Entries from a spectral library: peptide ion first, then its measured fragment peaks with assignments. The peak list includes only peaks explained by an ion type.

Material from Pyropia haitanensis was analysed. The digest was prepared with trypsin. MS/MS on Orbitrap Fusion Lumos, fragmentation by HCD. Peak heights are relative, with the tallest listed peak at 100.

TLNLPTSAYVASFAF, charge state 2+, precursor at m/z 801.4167
ion 136.076: 34 immonium Y
ion 166.086: 54 y1
ion 187.144: 63 a2
ion 200.140: 17 int. LN-CO
ion 207.113: 20 int. AY-CO
ion 215.139: 50 b2
ion 219.114: 21 y2-H2O
ion 228.135: 20 int. LN
ion 235.108: 25 int. AY
ion 237.124: 54 y2
ion 288.136: 24 int. ASF-H2O
ion 306.146: 19 int. ASF
ion 329.184: 100 b3
ion 377.184: 13 int. ASFA
ion 442.269: 33 b4
ion 520.240: 26 int. PTSAY
ion 619.312: 36 int. PTSAYV
ion 781.405: 13 b8-NH3
ion 798.434: 37 b8
ion 943.488: 14 b9-H2O
ion 961.500: 64 b9
ion 1060.561: 21 b10
ion 1200.626: 15 b12-H2O
Estimated probability: 99%

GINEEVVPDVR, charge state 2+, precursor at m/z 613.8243
ion 143.118: 42 a2
ion 171.112: 26 b2
ion 175.118: 29 y1
ion 244.092: 44 int. NE
ion 274.187: 99 y2
ion 486.272: 79 y4
ion 585.332: 100 y5
ion 684.406: 69 y6
ion 813.449: 52 y7
ion 942.493: 37 y8
Estimated probability: 99%